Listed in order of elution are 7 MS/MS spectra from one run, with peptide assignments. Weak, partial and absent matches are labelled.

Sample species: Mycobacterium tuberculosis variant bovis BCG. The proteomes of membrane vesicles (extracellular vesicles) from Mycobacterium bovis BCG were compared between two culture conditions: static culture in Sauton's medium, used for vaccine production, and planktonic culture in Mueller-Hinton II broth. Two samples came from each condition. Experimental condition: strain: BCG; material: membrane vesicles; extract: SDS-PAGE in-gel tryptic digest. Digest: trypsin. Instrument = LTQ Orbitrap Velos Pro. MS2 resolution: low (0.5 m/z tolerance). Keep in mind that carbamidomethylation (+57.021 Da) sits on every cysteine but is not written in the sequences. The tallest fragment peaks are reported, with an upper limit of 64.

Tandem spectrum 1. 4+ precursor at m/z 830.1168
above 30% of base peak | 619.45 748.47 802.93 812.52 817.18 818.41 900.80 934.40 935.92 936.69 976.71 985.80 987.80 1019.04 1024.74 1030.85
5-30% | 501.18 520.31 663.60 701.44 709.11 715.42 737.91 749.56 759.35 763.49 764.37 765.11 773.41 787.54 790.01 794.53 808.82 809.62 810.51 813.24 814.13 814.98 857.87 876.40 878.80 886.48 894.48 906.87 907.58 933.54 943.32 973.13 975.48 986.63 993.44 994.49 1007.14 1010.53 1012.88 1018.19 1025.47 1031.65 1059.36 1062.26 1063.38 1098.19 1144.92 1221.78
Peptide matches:
1. DIENQYETQITQIEHEVSSSGQEVQSSAK + an iron(III) ion in place of three protons (+52.911 Da) (site open) (0.90)
Taxon: Homo sapiens | Neutral mass: 3316.438 Da
Interpreted peaks: 520.31 -> y5 | 619.45 -> y6 | 748.47 -> y7 | 876.40 -> y8 | 933.54 -> y9 | 987.80 -> y26^3 | 1030.85 -> y27^3 | 763.49 -> b6 | 993.44 -> b8 | 1012.88 -> b16^2 | 1221.78 -> b21^2 | 975.48 -> b8-18 | 749.56 -> y7 isotope

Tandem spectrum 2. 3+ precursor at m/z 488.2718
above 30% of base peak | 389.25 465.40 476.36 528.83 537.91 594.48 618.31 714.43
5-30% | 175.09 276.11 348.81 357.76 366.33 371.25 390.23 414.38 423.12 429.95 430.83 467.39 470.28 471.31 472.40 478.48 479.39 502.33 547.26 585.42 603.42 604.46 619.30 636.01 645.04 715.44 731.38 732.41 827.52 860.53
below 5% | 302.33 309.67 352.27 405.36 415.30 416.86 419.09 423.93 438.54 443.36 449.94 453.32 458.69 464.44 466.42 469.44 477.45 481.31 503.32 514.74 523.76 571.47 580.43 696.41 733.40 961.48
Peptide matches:
1. RFN(+0.98)GAALETLLTR (0.98)
PTMs: deamidation on N3 | Elemental formula: C64H107N19O20 | Error: -0.3 ppm | Intensity explained: 64% | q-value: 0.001 | Taxon: Mycobacterium tuberculosis | Neutral mass: 1461.794 Da
Interpreted peaks: 175.09 -> y1 | 276.11 -> y2 | 389.25 -> y3 | 502.33 -> y4 | 603.42 -> y5 | 732.41 -> y6 | 458.69 -> y8^2 | 580.43 -> y11^2 | 476.36 -> b4 | 547.26 -> b5 | 618.31 -> b6 | 309.67 -> b6^2 | 731.38 -> b7 | 366.33 -> b7^2 | 860.53 -> b8 | 430.83 -> b8^2 | 961.48 -> b9 | 481.31 -> b9^2 | 537.91 -> b10^2 | 594.48 -> b11^2 | 371.25 -> y3-18 | 827.52 -> y7-18 | 414.38 -> y7-18^2 | 528.83 -> b10-18^2 | 645.04 -> b12^2 or y12-18^2 | 390.23 -> y3 isotope | 477.45 -> b4 isotope | 503.32 -> y4 isotope | 604.46 -> y5 isotope | 619.30 -> b6 isotope | 733.40 -> y6 isotope

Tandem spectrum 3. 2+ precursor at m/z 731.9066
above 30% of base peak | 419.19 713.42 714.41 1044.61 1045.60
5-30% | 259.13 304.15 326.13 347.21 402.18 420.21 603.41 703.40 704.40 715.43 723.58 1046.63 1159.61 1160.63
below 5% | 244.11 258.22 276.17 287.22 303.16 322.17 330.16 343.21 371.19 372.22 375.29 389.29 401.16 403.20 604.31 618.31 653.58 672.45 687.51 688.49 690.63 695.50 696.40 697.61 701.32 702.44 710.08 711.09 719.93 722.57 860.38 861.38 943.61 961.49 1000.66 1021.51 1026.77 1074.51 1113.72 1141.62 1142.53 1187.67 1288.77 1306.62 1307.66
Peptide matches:
1. RFN(+0.98)GAALETLLTR (0.99)
PTMs: deamidation on N3 | Elemental formula: C64H107N19O20 | Error: +3.2 ppm | Intensity explained: 76% | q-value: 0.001 | Taxon: Mycobacterium tuberculosis | Neutral mass: 1461.799 Da
Interpreted peaks: 603.41 -> y5 | 1044.61 -> y10 | 1159.61 -> y11 | 304.15 -> b2 | 419.19 -> b3 | 618.31 -> b6 | 860.38 -> b8 | 961.49 -> b9 | 1074.51 -> b10 | 1187.67 -> b11 | 259.13 -> y2-17 | 372.22 -> y3-17 | 1141.62 -> y11-18 | 401.16 -> b3-18 | 402.18 -> b3-17 | 713.42 -> b7-18 | 703.40 -> a7 | 714.41 -> b7-17 or y6-18 | 403.20 -> b3-17 isotope | 420.21 -> b3 isotope | 604.31 -> y5 isotope | 861.38 -> b8 isotope | 1045.60 -> y10 isotope | 1160.63 -> y11 isotope

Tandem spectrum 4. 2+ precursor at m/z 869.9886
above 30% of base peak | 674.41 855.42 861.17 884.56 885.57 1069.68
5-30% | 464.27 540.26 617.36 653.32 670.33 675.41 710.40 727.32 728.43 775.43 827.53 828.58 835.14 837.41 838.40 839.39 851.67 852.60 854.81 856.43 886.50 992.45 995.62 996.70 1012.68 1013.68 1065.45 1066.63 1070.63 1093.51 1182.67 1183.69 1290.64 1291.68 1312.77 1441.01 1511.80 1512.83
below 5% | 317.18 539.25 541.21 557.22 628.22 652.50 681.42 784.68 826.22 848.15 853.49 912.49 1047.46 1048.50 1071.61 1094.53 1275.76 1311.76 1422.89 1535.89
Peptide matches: no peptide assigned
Neutral mass: 1737.963 Da

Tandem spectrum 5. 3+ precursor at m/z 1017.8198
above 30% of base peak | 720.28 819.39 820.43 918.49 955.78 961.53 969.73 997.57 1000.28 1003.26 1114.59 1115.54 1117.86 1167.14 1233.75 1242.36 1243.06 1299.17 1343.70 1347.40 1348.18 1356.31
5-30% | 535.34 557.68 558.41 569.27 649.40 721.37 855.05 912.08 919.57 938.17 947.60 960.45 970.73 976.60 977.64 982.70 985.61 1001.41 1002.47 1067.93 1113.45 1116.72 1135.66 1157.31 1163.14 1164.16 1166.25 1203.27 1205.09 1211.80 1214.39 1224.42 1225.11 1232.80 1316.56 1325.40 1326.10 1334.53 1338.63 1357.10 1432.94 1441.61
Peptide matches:
1. AVGIDLGTTNSVVSVLEGGDPVVVANSEGSR with an iron(III) ion in place of three protons (+52.911 Da) (unlocalised) (0.40)
Neutral mass: 3050.438 Da
Interpreted peaks: 535.34 -> y5 | 649.40 -> y6 | 720.28 -> y7 | 819.39 -> y8 | 918.49 -> y9 | 1114.59 -> y11 | 1343.70 -> y14 | 1163.14 -> y23^2 | 1242.36 -> y25^2 | 1356.31 -> y27^2 | 569.27 -> b6 | 855.05 -> b17^2 | 912.08 -> b19^2 | 969.73 -> b20^2 | 960.45 -> b20-18^2 | 721.37 -> y7 isotope | 820.43 -> y8 isotope | 919.57 -> y9 isotope | 1115.54 -> y11 isotope

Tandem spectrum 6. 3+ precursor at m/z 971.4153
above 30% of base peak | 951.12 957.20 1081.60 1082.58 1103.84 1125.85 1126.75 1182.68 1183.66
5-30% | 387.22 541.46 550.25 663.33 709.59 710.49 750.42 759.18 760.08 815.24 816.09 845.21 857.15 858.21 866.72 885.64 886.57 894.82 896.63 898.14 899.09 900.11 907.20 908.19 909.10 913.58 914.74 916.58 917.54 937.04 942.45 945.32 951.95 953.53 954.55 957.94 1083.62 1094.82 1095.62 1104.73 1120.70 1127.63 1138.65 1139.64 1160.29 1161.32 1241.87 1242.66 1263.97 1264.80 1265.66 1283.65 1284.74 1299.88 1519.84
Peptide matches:
1. DAEAYLGEDITDAVITTPAYFNDAQR and an iron(III) ion in place of three protons (+52.911 Da), position not fixed by the fragments (0.40)
Neutral mass: 2911.224 Da
Interpreted peaks: 750.42 -> y6 | 913.58 -> y7 | 1081.60 -> y9 | 541.46 -> y9^2 | 1182.68 -> y10 | 1283.65 -> y11 | 1125.85 -> y20^2 | 1263.97 -> y22^2 | 387.22 -> b4 | 550.25 -> b5 | 663.33 -> b6 | 709.59 -> b13^2 | 759.18 -> b14^2 | 916.58 -> b17^2 | 857.15 -> b16-18^2 | 1082.58 -> y9 isotope | 1183.66 -> y10 isotope | 1284.74 -> y11 isotope

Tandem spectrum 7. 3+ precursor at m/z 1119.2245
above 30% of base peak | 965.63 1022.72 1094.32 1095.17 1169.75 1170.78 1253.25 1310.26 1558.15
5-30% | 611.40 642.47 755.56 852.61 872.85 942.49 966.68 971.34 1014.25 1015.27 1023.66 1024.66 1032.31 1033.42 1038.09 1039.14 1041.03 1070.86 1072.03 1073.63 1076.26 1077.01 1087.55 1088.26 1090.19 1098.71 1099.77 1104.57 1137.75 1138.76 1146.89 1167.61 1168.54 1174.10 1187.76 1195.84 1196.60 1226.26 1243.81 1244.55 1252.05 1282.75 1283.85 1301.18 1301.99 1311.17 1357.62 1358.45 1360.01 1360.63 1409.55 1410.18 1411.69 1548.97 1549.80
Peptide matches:
1. IQPTVVVDPDPDGPLM(+15.99)SNEIFGPILPVVTVK with an iron(III) ion in place of three protons (+52.911 Da); the site is not settled (0.40)
Neutral mass: 3354.652 Da
Interpreted peaks: 642.47 -> y6 | 755.56 -> y7 | 965.63 -> y9 | 1022.72 -> y10 | 1169.75 -> y11 | 1282.75 -> y12 | 1014.25 -> y19^2 | 1146.89 -> y21^2 | 1310.26 -> y24^2 | 1360.01 -> y25^2 | 1409.55 -> y26^2 | 1558.15 -> y29^2 | 852.61 -> b8 | 872.85 -> b16^2 | 1094.32 -> b20^2 | 1167.61 -> b21^2 | 1244.55 -> b23^2 | 1357.62 -> b25^2 | 1301.18 -> b24^2 or y24-18^2 | 966.68 -> y9 isotope | 1023.66 -> y10 isotope | 1170.78 -> y11 isotope | 1283.85 -> y12 isotope